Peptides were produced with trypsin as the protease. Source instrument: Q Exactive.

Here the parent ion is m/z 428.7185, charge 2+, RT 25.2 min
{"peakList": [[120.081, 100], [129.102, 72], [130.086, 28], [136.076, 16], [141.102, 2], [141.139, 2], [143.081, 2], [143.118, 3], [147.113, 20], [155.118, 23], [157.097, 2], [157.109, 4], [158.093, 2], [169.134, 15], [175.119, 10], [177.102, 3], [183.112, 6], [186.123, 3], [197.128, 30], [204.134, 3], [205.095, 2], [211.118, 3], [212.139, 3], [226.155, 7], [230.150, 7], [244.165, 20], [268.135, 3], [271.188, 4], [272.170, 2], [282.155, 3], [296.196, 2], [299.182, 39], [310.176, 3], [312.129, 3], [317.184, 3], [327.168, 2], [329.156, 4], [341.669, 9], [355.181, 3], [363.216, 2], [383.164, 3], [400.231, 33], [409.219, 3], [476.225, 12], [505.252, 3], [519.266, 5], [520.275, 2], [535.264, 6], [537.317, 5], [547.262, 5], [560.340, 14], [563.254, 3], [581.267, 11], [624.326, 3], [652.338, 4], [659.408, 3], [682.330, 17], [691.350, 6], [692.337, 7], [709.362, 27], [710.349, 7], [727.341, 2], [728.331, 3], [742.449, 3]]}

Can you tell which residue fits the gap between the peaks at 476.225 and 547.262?
Delta = 71.037; match: alanine (A) (residue mass 71.037).

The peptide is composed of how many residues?
It has 7 residues.

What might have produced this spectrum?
{"FGDRAYK": 0.99}

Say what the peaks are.
147.11 is y1, 310.18 is y2, 537.32 is y4, 652.34 is y5, 709.36 is y6, 355.18 is y6++, 205.10 is b2, 476.23 is b4, 547.26 is b5, 129.10 is y1-H2O, 130.09 is y1-NH3, 691.35 is y6-H2O, 692.34 is y6-NH3, 177.10 is a2, 519.27 is a5, 329.16 is GDR internal, 120.08 is Imm-F, 136.08 is Imm-Y